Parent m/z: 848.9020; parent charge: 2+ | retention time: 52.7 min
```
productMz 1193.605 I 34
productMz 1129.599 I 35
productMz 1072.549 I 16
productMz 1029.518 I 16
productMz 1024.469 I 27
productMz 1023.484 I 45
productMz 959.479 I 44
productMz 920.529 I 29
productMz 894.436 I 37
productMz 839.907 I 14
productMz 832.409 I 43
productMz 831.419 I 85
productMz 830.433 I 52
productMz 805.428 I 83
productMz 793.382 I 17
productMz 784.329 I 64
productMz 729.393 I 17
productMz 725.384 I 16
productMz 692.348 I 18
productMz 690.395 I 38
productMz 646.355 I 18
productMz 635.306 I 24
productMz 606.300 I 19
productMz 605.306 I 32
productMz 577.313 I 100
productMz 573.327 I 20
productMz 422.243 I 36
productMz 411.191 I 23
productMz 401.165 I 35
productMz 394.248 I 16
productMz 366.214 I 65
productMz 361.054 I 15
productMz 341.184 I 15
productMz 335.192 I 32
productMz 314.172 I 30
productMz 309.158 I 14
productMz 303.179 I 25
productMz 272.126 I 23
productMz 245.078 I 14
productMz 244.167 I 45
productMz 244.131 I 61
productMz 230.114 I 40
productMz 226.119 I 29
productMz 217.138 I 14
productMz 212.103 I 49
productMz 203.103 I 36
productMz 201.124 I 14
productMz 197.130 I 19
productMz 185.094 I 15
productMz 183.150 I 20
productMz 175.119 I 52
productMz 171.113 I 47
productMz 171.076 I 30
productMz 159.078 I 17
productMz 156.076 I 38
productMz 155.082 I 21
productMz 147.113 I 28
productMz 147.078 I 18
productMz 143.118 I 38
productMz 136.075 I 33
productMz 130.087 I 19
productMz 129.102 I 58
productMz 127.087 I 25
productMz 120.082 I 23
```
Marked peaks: y1 +R (175.119), y2 +Q (303.179), y5 +TEI (646.355), y6 +M[+15.9949] (793.382), y7 +T (894.436), y8 +E (1023.484), b2 +GL (171.113), y6-64 (729.393), y8-64 (959.479), a2 (143.118), p-18(2+) (839.907)
Interpretation: GLADM[+15.9949]GLETM[+15.9949]TEIQR
Assignment confidence: 99%
Modifications: oxidation on M5 and oxidation on M10
Formula: C68H117N19O27S2
Precursor mass error: +5.1 ppm
Explained intensity: 17%
Bond coverage: 7 of 14
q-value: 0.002
Order not fixed by the main ion series: G1-L2, A3-L7, T11-I13

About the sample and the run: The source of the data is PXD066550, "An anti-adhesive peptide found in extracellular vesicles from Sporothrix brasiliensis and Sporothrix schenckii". The sample is from Sporothrix sp. Protein digestion was performed with trypsin. MS instrument: Orbitrap Exploris 480 | fragmentation: HCD.